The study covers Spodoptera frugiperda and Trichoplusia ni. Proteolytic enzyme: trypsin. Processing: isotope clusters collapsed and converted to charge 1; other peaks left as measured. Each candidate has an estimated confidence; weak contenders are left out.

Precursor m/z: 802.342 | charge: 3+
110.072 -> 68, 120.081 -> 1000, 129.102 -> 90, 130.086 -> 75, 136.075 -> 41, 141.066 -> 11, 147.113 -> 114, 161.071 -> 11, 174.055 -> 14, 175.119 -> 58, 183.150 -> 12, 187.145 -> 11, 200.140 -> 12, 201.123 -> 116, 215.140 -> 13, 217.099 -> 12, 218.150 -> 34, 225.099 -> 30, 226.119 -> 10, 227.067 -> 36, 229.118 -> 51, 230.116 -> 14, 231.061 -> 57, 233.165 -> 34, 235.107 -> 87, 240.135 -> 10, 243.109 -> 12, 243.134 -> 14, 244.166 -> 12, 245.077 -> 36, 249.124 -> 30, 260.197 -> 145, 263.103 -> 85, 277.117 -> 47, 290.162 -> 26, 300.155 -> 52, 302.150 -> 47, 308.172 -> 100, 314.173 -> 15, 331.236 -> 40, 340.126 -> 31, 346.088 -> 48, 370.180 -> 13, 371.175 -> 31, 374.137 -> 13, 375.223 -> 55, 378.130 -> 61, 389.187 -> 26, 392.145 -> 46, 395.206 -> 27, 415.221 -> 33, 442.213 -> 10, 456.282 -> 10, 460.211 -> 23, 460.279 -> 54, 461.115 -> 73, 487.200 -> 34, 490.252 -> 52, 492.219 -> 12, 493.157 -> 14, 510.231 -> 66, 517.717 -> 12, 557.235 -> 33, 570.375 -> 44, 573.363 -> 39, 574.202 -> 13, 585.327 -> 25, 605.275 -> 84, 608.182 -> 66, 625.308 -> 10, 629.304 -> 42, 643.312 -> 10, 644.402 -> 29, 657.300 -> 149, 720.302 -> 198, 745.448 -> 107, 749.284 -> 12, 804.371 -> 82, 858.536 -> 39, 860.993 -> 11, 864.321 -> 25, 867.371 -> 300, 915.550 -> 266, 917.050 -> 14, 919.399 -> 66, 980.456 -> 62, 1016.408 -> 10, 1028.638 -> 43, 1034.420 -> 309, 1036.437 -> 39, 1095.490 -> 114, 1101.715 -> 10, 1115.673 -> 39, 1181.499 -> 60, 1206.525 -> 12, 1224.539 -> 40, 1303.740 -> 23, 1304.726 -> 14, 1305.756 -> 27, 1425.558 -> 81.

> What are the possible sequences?
1. AVHSDFFN(deam)DFEDLFDDDDLK [99%]

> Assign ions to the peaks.
imm(H) (110.07); imm(F) (120.08); y1-18 (129.10); y1-17 (130.09); y1 (147.11); int DL-28 (201.12); int HS (225.10); int ED-18 (227.07); int DL (229.12); int N(deam)D (231.06); int DF-28 (235.11); int ED (245.08); int FE-28 (249.12); y2 (260.20); int DF (263.10); int FE (277.12); b3-18 (290.16); b3 (308.17); int HSD (340.13); int DDD (346.09); int DFE-18 (374.14); y3 (375.22); int FN(deam)D (378.13); int DFE (392.15); b4 (395.21); int DDDD (461.12); y4 (490.25); b5-18 (492.22); int FDDD (493.16); b5 (510.23); b9^2 (517.72); y5 (605.28); a6 (629.30); b6 (657.30); y6 (720.30); b7 (804.37); y7 (867.37); b8 (919.40); y8 (980.46); b9-18 (1016.41); b9 (1034.42); y9 (1095.49); b10 (1181.50); y10-18 (1206.53); y10 (1224.54); b12 (1425.56)